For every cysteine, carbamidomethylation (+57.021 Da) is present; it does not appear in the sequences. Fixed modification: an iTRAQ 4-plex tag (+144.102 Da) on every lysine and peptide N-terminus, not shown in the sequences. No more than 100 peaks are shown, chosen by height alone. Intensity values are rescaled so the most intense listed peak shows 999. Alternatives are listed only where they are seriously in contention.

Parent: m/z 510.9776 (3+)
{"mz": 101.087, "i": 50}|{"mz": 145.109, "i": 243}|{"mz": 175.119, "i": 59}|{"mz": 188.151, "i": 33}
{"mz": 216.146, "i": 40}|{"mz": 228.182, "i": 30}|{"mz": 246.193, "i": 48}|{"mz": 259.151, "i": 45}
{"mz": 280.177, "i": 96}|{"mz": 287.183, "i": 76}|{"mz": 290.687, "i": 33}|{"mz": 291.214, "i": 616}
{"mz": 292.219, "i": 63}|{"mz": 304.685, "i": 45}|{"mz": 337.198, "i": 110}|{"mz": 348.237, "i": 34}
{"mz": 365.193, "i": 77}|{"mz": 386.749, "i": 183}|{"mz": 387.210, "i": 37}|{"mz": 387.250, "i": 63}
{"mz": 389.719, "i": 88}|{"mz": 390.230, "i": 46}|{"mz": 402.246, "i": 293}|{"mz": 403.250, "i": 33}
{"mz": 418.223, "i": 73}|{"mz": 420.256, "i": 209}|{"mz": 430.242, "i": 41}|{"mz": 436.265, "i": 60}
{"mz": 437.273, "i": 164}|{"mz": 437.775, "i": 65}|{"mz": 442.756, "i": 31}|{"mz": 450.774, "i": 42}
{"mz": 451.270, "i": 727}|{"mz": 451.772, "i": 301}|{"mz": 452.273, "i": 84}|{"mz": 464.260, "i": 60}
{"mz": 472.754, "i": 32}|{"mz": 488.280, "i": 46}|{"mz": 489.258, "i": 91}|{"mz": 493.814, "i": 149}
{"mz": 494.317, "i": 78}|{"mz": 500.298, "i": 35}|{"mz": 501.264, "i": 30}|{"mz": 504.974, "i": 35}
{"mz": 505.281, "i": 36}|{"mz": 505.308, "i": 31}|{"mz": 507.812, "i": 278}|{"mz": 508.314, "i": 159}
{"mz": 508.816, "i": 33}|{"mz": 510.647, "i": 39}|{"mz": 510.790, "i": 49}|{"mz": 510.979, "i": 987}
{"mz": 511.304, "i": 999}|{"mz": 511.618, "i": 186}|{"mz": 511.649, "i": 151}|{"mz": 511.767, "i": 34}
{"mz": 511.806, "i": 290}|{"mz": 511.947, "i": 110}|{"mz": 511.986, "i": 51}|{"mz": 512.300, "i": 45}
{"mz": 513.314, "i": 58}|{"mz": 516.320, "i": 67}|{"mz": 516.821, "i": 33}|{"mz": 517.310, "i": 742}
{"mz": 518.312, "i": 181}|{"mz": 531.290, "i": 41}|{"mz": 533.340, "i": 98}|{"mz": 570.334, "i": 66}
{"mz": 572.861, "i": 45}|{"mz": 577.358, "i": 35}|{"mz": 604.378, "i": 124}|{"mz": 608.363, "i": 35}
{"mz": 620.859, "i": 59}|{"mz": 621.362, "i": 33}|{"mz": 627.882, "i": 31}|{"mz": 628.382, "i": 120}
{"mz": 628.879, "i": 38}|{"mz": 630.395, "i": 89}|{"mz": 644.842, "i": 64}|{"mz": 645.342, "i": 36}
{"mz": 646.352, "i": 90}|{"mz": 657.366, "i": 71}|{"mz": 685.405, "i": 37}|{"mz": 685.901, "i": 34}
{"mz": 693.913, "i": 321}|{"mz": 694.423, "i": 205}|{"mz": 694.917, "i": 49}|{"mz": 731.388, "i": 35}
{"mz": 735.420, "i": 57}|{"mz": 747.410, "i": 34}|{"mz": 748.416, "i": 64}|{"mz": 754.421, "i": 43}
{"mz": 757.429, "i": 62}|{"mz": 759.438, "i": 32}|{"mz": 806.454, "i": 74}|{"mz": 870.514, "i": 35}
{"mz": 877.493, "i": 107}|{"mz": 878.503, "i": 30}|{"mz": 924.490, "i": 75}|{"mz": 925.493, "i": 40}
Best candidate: NQLKELPEK
Estimated probability: 0.99
Mods: only the fixed ones
Calculated monoisotopic mass: 1529.9143 Da
Mass error: -2.1 ppm
Explained intensity: 51%
Bonds covered: 8 of 8
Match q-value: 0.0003
Source protein: Decorin (DCN, P07585)
Taxon: Homo sapiens
Order not fixed by the main ion series: none
Peak annotations: 291.214 y1, 420.256 y2, 517.310 y3, 630.395 y4, 759.438 y5, 516.320 y6^2, 572.861 y7^2, 259.151 b1, 387.210 b2, 500.298 b3, 386.749 b4^2, 451.270 b5^2, 507.812 b6^2, 620.859 b8^2, 402.246 y2-18, 627.882 y8-18^2, 628.382 y8-17^2, 442.756 b5-17^2, 504.974 p-18^3, 510.979 p^3, 145.109 whole tag, 292.219 y1 13C, 387.250 b4^2 13C, 403.250 y2-18 13C, 451.772 b5^2 13C, 452.273 b5^2 13C2, 505.308 p-18^3 13C, 508.314 b6^2 13C, 508.816 b6^2 13C2, 516.821 y6^2 13C, 518.312 y3 13C, 621.362 b8^2 13C, 628.879 y8-17^2 13C

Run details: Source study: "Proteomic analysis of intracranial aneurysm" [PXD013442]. Biological source: Homo sapiens. Conditions of this sample: material: brain vessel tissue; groups in itraq mix: control and three intracranial aneurysm subgroups (pooled). Peptides were generated by digestion with trypsin. Mass spectrometer LTQ Orbitrap, fragmentation HCD.